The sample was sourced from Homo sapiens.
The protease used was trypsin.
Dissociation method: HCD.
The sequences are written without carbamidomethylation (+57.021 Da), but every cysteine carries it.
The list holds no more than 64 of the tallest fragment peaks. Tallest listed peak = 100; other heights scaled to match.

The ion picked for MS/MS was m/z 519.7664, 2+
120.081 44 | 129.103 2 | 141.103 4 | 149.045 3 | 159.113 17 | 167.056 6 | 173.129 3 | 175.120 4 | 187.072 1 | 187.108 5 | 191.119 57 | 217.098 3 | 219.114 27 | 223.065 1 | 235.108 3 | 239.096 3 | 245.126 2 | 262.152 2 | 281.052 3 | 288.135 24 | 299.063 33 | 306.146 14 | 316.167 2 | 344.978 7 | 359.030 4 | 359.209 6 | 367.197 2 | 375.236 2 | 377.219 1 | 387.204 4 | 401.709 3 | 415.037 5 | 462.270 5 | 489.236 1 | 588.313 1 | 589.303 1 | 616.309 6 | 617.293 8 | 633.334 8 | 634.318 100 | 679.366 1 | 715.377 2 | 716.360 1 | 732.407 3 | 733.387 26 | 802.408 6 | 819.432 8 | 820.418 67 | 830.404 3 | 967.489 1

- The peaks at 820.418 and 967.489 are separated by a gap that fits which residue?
  The residue matching the gap of 147.071 is phenylalanine (F), residue mass 147.068.

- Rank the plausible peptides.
  AFSVN(deam)GSLSR
ID confidence: 99%

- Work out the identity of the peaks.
  120.08 -> imm(F); 159.11 -> int(SV-CO); 175.12 -> y1; 187.11 -> int(SV); 191.12 -> a2; 217.10 -> int(FS-H2O); 219.11 -> b2; 235.11 -> int(FS); 245.13 -> y2-NH3; 262.15 -> y2; 288.14 -> b3-H2O; 306.15 -> b3; 367.20 -> y7++; 375.24 -> y3; 387.20 -> b4-H2O; 401.71 -> y8-H2O++; 462.27 -> y4; 616.31 -> y6-H2O; 617.29 -> y6-NH3; 634.32 -> y6; 715.38 -> y7-H2O; 716.36 -> y7-NH3; 733.39 -> y7; 802.41 -> y8-H2O; 820.42 -> y8; 967.49 -> y9

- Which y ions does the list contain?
  y1, y2, y3, y4, y6, y7, y8 and y9.